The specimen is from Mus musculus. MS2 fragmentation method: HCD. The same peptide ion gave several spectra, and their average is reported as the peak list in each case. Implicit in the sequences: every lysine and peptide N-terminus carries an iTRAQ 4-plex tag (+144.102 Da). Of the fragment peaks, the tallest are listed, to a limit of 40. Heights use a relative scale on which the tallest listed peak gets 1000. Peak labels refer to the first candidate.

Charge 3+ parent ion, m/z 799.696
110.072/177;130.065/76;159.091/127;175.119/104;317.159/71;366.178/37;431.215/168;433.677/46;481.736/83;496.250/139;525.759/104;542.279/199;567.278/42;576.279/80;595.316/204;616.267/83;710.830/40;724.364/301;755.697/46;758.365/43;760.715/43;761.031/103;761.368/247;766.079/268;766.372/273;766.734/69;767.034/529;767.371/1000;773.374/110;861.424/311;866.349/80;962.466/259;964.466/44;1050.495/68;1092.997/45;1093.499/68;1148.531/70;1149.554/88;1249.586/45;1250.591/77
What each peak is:
m/z 175.119: y(1) +R
m/z 496.250: y(4) +FSS
m/z 595.316: y(5) +V
m/z 724.364: y(6) +E
m/z 861.424: y(7) +H
m/z 431.215: y(7)++
m/z 962.466: y(8) +T
m/z 481.736: y(8)++
m/z 1148.531: y(9) +W
m/z 1249.586: y(10) +T
m/z 766.372: y(13)++ +PGQ
m/z 317.159: b(2) +GD
m/z 866.349: b(6)
m/z 433.677: b(6)++
m/z 542.279: b(4)-H3PO4
m/z 1050.495: b(9)-H3PO4
m/z 525.759: b(9)-H3PO4++
m/z 576.279: b(10)-H3PO4++
m/z 616.267: b(10)-H2O++
m/z 767.034: p-H3PO4+++
m/z 366.178: HEV internal
m/z 110.072: immonium H
m/z 159.091: immonium W
m/z 767.371: p-H3PO4+++ M+1
Putative peptide: GDRS[+79.9663]PEPGQTWTHEVFSSR
How sure: 99%
PTMs: phosphorylation on S4
Formula: C97[13C]3H150N30[15N]O36P
Matched intensity: 76%
Cleavages seen: 10 of 18
Order not shown by the fragments: G1-D2, R3-E6, P7-Q9, F16-S18